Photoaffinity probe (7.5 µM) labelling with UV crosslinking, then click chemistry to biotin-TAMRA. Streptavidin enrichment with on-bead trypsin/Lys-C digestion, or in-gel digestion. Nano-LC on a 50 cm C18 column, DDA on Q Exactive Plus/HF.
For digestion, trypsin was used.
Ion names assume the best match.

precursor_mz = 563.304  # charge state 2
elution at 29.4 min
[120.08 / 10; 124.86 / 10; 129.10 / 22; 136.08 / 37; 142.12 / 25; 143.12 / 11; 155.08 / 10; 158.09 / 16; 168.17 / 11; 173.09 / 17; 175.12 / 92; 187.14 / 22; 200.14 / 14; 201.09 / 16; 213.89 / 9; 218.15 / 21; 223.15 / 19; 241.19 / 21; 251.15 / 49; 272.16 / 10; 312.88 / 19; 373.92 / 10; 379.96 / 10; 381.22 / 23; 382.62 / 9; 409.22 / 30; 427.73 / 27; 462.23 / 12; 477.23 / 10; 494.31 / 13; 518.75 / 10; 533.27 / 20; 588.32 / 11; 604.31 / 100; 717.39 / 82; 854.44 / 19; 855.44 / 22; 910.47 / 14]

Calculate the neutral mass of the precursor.
M = (m/z − 1.00728) × 2 = 1124.593 Da.

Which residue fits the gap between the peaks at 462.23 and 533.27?
The spacing of 71.04 matches alanine (A), whose residue mass is 71.04.

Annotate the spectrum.
155.08 is int AT-H2O; 158.09 is y1-NH3+; 173.09 is int AT; 175.12 is y1+; 223.15 is int LH-CO; 251.15 is int LH; 272.16 is b3+; 381.22 is a4+; 409.22 is b4+; 427.73 is y8++; 462.23 is y4+; 533.27 is y5+; 604.31 is y6+; 717.39 is y7+

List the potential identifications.
SALHLAAATDR - 0.99